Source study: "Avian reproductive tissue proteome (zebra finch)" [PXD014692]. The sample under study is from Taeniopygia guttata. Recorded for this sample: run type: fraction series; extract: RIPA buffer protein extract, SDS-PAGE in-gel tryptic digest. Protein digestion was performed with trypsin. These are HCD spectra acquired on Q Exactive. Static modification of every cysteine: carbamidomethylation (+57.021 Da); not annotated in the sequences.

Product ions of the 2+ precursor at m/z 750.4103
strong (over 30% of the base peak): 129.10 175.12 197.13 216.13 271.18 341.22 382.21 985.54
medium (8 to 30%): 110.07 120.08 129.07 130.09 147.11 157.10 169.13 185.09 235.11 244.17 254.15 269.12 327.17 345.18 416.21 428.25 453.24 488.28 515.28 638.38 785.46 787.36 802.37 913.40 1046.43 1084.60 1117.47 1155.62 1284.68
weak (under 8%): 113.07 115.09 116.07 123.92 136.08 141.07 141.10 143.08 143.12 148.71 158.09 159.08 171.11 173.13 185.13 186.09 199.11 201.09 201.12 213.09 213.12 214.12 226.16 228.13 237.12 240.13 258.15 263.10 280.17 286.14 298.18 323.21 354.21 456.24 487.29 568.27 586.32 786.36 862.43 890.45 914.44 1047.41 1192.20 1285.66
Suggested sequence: SKEAVAEFPLSPPK
How sure: high
Elemental formula: C69H110N16O21
Precursor error: +1.9 ppm
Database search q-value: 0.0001
Observed mass: 1498.806 Da
Peak assignments:
120.08,imm. F
129.10,y1-H2O
130.09,y1-NH3
147.11,y1
199.11,b2-NH3
216.13,b2
226.16,y2-H2O
244.17,y2
280.17,int(PLS-H2O)
298.18,int(PLS)
323.21,y3-H2O
327.17,b3-H2O
341.22,y3
345.18,b3
416.21,b4
428.25,y4
487.29,a5
515.28,b5
586.32,b6
638.38,y6
785.46,y7
862.43,b8
985.54,y9
1084.60,y10
1284.68,y12